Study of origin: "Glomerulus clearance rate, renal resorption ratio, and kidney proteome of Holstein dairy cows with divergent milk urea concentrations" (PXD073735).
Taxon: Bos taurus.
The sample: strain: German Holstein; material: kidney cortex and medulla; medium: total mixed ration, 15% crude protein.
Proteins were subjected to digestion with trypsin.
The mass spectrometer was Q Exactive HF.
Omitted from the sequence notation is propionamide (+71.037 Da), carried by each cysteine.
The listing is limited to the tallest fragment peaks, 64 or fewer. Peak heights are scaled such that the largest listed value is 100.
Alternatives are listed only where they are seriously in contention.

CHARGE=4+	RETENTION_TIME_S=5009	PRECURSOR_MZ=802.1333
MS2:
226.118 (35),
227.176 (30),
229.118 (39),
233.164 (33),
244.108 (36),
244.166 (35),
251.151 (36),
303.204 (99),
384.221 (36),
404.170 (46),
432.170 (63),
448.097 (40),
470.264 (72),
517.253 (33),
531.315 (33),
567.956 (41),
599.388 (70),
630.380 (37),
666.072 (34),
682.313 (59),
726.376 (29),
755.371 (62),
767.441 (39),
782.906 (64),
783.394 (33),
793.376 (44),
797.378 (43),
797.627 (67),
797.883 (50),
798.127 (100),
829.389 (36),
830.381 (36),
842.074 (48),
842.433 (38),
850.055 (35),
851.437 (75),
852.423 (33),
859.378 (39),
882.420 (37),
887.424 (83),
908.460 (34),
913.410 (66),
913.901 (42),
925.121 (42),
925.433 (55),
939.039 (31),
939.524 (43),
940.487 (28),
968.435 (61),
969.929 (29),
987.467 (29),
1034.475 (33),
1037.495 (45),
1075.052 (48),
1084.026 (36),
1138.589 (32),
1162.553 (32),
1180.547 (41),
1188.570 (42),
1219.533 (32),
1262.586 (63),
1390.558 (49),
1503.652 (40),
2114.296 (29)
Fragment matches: 303.204 (y3), 531.315 (y5), 630.380 (y6), 767.441 (y7), 384.221 (y7^2), 1138.589 (y10), 782.906 (y14^2), 851.437 (y15^2), 567.956 (y15^3), 1188.570 (y21^2), 887.424 (y23^3), 925.121 (y24^3), 432.170 (b4), 682.313 (b6), 829.389 (b7), 1390.558 (b12), 1503.652 (b13), 913.410 (b16^2), 969.929 (b17^2), 1219.533 (b21^2), 842.433 (y15-H2O^2), 797.378 (precursor-H2O^4), 797.627 (precursor-NH3^4), 797.883 (precursor-NH3^4 isotope), 798.127 (precursor-NH3^4 2nd isotope)
ID: GMGWIHFSSEEELHNALQQENHVIDGVK picked at isotope +1
Estimated confidence: 60%
Alternatives: GMGWIHFSSEEELHNALQ[+0.9840]QENHVIDGVK, probability 25%
A deamidated peptide is hard to tell from a heavier isotope of the unmodified one.
Protein match: SRA stem-loop-interacting RNA-binding protein, mitochondrial (SLIRP, Q32P59)
Organism: Bos taurus